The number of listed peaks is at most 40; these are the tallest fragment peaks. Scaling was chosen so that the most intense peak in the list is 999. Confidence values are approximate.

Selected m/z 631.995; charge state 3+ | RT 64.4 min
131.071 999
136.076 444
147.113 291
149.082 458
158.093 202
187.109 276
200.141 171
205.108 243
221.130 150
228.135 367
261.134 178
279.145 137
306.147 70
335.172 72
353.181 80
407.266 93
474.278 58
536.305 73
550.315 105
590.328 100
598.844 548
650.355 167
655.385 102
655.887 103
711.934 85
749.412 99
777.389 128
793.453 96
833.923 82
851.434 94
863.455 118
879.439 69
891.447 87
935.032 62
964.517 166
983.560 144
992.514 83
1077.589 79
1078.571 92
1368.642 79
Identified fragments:
mz,ion
147.113,y1
407.266,y3
536.305,y4
650.355,y5
749.412,y6
863.455,y7
992.514,y8
1368.642,y11
777.389,y13^2
833.923,y14^2
228.135,b2
200.141,a2
Hits:
  INIGKDFNENVNEFIK [almost certain, 99%]
Mods: none
Theoretical neutral mass: 1892.9632 Da
Intensity explained: 25%
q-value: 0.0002
Organism: Plasmodium falciparum
Precursor neutral mass: 1892.963 Da
Order not shown by the fragments: I1-N2, G4-K5, D6-N8, F14-I15

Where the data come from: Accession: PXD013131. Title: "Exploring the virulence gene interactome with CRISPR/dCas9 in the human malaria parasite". Sample organism: Plasmodium falciparum 3D7. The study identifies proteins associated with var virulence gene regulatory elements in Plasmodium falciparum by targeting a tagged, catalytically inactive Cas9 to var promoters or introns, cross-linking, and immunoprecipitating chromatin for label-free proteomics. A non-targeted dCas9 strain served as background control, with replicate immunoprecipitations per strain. The sample: strain: 3D7. Proteolysis was carried out with trypsin. The measurements used Q Exactive HF-X as the mass spectrometer and HCD for fragmentation.